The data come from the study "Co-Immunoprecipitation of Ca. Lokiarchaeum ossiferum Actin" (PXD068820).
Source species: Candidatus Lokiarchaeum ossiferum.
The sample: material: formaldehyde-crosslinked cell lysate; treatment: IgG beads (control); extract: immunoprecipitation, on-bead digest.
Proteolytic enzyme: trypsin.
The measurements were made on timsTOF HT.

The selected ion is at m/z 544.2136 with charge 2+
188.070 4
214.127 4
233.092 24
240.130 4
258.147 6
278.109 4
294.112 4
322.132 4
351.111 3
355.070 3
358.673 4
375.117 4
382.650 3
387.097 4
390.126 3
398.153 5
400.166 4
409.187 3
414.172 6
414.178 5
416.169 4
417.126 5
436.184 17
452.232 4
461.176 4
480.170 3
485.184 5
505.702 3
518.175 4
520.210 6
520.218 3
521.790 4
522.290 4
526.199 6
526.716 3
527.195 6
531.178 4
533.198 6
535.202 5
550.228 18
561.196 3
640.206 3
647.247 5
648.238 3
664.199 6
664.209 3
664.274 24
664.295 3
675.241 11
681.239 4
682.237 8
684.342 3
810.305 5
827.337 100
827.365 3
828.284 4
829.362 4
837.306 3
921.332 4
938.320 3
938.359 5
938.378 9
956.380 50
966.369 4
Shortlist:
- MEYNNC(cam)EK (confidence 0.99)
Molecular formula: C43H66N12O17S2 | Calculated monoisotopic mass: 1086.4110 Da | Mass error: +1.5 ppm | Explained intensity: 49% | Backbone bonds with an ion: 5 of 7 | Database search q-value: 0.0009 | Protein match: FAD-binding PCMH-type domain-containing protein (NEF87_004856, A0ABY6I174)
Fragment assignments:
  258.147 y2-H2O
  414.172 y6++
  436.184 y3
  533.198 y4-NH3
  550.228 y4
  647.247 y5-NH3
  664.274 y5
  810.305 y6-NH3
  827.337 y6
  956.380 y7